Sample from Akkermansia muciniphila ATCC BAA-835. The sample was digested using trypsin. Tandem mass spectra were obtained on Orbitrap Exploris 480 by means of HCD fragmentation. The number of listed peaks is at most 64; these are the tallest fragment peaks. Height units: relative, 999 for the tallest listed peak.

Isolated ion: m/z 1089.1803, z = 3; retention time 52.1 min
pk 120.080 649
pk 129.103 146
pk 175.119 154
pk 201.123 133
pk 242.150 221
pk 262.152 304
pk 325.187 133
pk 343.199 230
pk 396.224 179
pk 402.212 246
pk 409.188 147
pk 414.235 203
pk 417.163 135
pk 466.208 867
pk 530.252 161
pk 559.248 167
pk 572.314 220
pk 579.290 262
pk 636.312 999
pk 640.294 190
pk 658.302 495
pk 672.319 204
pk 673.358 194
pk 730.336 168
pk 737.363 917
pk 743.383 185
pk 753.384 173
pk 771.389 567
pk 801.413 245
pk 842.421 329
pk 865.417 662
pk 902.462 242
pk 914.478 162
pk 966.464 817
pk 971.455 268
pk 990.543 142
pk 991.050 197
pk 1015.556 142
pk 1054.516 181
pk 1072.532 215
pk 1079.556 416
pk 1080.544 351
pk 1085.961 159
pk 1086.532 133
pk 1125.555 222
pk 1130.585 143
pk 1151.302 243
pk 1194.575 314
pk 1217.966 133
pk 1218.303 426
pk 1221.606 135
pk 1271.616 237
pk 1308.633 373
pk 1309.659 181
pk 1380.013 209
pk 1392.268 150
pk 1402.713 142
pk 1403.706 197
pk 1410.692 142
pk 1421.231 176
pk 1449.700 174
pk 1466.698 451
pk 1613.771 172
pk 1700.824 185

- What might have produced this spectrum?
  AAVTADEIAETAQFFSFGTNDLTQTGLGM[+15.9949]SR (almost certain, 99%)

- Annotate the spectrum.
  y6 (636.312); y7 (737.363); y4 (466.208); y9 (966.464); y8 (865.417); imm(F) (120.080); b8 (771.389); b7 (658.302); y14 (1466.698); y10 (1079.556); y12 (1308.633); b9 (842.421); y11 (1194.575); y2 (262.152); b10 (971.455); y5 (579.290); y4-CH4SO (402.212); b13 (1271.616); b4 (343.199); b12-H2O (1125.555); b3 (242.150); y6-CH4SO (572.314); b11 (1072.532); b5 (414.235); b7-H2O (640.294); y16 (1700.824); b11-H2O (1054.516); b5-H2O (396.224); b8-H2O (753.384); y15 (1613.771); y1 (175.119); y3 (409.188); y11-CH4SO (1130.585); y10-CH4SO (1015.556); int TADE (417.163); b4-H2O (325.187); int VT (201.123)